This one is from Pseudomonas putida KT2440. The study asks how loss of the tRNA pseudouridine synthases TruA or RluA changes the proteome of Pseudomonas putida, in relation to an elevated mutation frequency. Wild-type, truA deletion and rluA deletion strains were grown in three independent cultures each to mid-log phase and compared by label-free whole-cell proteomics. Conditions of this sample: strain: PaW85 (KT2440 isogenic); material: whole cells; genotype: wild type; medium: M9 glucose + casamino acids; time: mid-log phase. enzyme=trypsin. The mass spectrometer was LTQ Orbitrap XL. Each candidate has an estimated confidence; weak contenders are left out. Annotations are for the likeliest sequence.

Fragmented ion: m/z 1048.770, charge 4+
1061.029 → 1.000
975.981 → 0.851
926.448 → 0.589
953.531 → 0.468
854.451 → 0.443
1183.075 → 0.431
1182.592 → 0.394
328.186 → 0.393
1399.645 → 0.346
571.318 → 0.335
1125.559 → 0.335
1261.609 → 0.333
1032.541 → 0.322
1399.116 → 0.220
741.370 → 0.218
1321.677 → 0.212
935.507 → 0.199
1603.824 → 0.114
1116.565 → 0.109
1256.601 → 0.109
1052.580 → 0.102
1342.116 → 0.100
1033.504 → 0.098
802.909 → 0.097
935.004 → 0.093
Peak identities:
y5 571.318
y12 1256.601
y15 1603.824
y17++ 926.448
y18++ 975.981
y19++ 1032.541
y20++ 1061.029
y22++ 1182.592
y24++ 1261.609
y26++ 1399.116
b3 328.186
b7 741.370
b8 854.451
b9 953.531
b10 1052.580
y21-NH3++ 1116.565
b9-H2O 935.507
Assignment: LVDVAQDLVVTEIDC[+57.0215]GTDQGLVM[+15.9949]TPHIEGGDVVEPLGER
Chance of being right: 90%
Elemental formula: C178H291N47O65S2
Calculated mass: 4191.0352 Da
Explained intensity: 78%
Backbone bonds with an ion: 15 of 38
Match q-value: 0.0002
Stretches of unproven order: L1-D3, V4-D7, T11-I13, D14-C15, G16-T17, D18-Q19, M23-T24, P25-I27, E28-E34, P35-R39